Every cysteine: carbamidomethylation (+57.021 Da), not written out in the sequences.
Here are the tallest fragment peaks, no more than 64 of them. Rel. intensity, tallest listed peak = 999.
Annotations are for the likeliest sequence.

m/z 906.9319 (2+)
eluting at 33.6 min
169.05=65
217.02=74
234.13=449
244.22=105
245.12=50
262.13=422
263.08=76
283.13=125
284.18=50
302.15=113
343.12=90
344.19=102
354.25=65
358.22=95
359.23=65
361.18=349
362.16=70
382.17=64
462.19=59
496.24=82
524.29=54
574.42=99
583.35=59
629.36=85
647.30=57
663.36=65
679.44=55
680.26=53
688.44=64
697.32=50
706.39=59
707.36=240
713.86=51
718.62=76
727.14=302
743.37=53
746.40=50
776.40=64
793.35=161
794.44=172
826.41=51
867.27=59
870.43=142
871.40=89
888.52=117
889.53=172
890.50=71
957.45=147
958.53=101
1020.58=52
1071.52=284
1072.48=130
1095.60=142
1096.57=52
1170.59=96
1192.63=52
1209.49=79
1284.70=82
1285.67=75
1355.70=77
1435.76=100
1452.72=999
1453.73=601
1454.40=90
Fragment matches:
- 244.22: y2 +PK
- 358.22: y3 +N
- 707.36: y6 +SFD
- 870.43: y7 +Y
- 957.45: y8 +S
- 1071.52: y9 +N
- 1170.59: y10 +V
- 1284.70: y11 +N
- 1355.70: y12 +A
- 1452.72: y13 +P
- 727.14: y13++
- 776.40: y14++ +V
- 262.13: b2 +NF
- 361.18: b3 +V
- 1435.76: y13-NH3
- 343.12: b3-H2O
- 344.19: b3-NH3
- 234.13: a2
- 362.16: b3 isotope
- 871.40: y7 isotope
- 958.53: y8 isotope
- 1072.48: y9 isotope
- 1285.67: y11 isotope
- 1453.73: y13 isotope
Leading candidate: NFVPANVNSYSFDNPK - 0.99
Molecular formula: C82H117N21O26 | Monoisotopic mass: 1811.8479 Da | Mass error: +0.8 ppm | Intensity explained: 63% | Bond coverage: 11 of 15 | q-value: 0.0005

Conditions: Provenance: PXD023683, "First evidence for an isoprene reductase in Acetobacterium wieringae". Recorded for this sample: organism: enrichment culture (Acetobacterium wieringae and Comamonas sp.); material: cells; medium: H2/bicarbonate minimal medium; treatment: isoprene; time: 10 days. The digestion used trypsin. Tandem mass spectra were obtained on Orbitrap Fusion Lumos by means of HCD fragmentation. MS2 resolution: low (0.5 m/z tolerance).